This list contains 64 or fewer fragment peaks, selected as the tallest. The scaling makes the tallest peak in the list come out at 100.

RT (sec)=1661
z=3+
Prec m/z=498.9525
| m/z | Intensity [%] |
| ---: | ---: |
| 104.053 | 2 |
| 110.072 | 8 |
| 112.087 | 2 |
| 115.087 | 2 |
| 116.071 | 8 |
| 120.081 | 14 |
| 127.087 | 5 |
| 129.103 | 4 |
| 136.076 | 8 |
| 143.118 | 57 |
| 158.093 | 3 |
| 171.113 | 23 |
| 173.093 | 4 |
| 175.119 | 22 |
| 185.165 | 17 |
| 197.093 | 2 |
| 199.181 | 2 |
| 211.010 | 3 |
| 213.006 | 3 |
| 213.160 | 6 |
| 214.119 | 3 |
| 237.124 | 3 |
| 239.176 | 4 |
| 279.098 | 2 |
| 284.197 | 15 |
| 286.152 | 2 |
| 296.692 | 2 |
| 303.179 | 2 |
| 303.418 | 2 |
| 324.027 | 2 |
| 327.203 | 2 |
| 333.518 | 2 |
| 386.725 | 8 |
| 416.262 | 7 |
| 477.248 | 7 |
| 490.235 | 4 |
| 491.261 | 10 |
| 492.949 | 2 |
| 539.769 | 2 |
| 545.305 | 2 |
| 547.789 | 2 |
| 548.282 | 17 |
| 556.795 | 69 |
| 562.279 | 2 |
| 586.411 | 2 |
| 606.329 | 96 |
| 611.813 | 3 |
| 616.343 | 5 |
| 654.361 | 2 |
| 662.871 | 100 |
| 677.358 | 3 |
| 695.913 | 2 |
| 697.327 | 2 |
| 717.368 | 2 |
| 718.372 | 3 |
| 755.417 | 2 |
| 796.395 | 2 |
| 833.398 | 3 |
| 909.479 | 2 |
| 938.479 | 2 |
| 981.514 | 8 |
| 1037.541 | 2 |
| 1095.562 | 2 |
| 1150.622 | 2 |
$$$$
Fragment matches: 175.119 y1 +R, 303.179 y2 +Q, 416.262 y3 +L, 545.305 y4 +E, 616.343 y5 +A, 386.725 y6^2 +R, 556.795 y9^2 +NPE, 606.329 y10^2 +V, 662.871 y11^2 +L, 171.113 b2 +GL, 284.197 b3 +L, 158.093 y1-NH3, 286.152 y2-NH3, 755.417 y6-NH3, 981.514 y8-NH3, 491.261 y8-NH3^2, 1095.562 y9-NH3, 547.789 y9-H2O^2, 548.282 y9-NH3^2, 654.361 y11-NH3^2, 143.118 a2, 492.949 parent-H2O^3, 185.165 internal LV-CO, 213.160 internal LV, 214.119 internal VN, 327.203 internal LVN, 112.087 Imm-R-NH3
Peptide candidates:
1. GLLVNPERAELQR (prob. 0.99)
Chemical formula: C64H111N21O20 | Calculated monoisotopic mass: 1493.8314 Da | Precursor mass error: +2.8 ppm | Explained intensity: 79% | Protein's organism: Candidatus Nitrospira | Order taken from the database: G1-L2, N5-E7

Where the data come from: Material from Candidatus Nitrospira inopinata was analysed. Proteins were subjected to digestion with trypsin. Instrument: Q Exactive HF (fragmentation by HCD).